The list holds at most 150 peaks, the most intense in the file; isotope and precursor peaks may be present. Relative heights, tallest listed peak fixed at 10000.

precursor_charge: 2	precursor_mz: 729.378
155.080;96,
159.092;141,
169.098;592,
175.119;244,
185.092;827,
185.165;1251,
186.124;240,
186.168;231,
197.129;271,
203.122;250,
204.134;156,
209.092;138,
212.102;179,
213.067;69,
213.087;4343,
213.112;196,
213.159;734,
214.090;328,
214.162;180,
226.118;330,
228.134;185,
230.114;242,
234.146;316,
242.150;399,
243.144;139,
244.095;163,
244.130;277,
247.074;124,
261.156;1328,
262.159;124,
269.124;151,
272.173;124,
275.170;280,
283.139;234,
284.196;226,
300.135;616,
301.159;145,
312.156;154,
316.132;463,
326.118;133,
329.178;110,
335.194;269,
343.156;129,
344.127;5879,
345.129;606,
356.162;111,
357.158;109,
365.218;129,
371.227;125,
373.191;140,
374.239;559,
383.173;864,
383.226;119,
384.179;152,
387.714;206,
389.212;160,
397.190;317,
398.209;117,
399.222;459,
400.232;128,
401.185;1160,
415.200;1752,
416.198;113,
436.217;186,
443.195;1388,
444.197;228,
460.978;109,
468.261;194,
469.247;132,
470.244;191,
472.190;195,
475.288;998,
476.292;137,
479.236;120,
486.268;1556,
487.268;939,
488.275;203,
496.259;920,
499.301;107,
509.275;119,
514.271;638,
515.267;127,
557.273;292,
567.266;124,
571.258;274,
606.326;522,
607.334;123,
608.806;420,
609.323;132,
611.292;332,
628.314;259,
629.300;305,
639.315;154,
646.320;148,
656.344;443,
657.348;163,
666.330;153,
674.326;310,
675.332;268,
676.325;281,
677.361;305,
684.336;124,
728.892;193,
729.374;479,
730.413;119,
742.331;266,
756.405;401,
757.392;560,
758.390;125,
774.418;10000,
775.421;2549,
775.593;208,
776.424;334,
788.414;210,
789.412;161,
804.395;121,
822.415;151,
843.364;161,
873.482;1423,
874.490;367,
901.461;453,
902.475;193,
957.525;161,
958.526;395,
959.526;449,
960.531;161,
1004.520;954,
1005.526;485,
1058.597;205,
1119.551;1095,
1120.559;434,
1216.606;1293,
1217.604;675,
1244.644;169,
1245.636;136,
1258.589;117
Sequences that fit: {"AGLPDMVPAMTINK": 0.99}
PTMs: none
Formula: C63H108N16O19S2
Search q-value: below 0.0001
Protein: Acetyl-CoA acetyltransferase (Acetoacetyl-CoA thiolase) (phaA, Q1LNN6)
Taxon: Cupriavidus metallidurans
Precursor neutral mass: 1456.741 Da
Stretches of unproven order: A1-L3, N13-K14
Labelled peaks:
  242.150 b3
  243.144 y2-H2O
  244.130 y2-NH3
  261.156 y2
  262.159 y2 isotope
  300.135 internal PAM
  344.127 internal PDM
  345.129 internal PDM isotope
  374.239 y3
  387.714 y7^2
  401.185 internal PAMT
  436.217 b5-H2O
  443.195 internal PDMV
  444.197 internal PDMV isotope
  475.288 y4
  476.292 y4 isotope
  514.271 internal PAMTI
  606.326 y5
  607.334 y5 isotope
  608.806 y11^2
  628.314 internal PAMTIN
  656.344 y12-H2O^2
  666.330 b7-H2O
  677.361 y6
  684.336 b7
  729.374 precursor^2
  756.405 y7-H2O
  757.392 y7-NH3
  758.390 y7-NH3 isotope
  774.418 y7
  775.421 y7 isotope
  776.424 y7 2nd isotope
  873.482 y8
  874.490 y8 isotope
  1004.520 y9
  1005.526 y9 isotope
  1119.551 y10
  1120.559 y10 isotope
  1216.606 y11
  1217.604 y11 isotope
Likely interfering peptide: VLADVGLLGMPNAGK (2+, m/z 727.91): y2 204.134, b2 213.159, y3 275.170, b3 284.196, y4 389.212, b4 399.222, y5 486.268, y7 674.326

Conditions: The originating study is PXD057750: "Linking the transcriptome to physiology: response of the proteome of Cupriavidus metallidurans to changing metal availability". Organism(s): Cupriavidus metallidurans CH34. Ultrasonication, ultracentrifugation into soluble and membrane fractions, SP3 digestion with trypsin/Lys-C, C18 cleanup; 180 min nanoLC gradient, Orbitrap Exploris 480 with FAIMS, label-free. The digesting enzyme was trypsin. The peptide ions were fragmented by HCD; the mass spectrometer was Orbitrap Exploris 480.